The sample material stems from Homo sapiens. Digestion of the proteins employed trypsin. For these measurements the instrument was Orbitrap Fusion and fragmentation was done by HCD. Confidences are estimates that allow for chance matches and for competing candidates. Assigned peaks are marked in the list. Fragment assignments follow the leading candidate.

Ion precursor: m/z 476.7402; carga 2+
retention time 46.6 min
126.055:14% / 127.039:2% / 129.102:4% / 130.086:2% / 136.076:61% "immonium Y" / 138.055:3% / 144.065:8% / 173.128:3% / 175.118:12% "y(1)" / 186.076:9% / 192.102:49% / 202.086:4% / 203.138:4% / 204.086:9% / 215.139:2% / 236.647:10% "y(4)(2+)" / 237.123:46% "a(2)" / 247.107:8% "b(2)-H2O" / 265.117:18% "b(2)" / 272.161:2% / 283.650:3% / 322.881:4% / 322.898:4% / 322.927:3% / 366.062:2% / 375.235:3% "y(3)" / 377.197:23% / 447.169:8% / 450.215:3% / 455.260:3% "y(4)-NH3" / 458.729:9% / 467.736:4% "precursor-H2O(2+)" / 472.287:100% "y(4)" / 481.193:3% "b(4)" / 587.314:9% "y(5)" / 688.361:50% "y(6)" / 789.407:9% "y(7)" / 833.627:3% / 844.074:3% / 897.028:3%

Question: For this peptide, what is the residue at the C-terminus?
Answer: Residue: arginine (R).

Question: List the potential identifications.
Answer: YTTDPTVR
Est. probability: 99%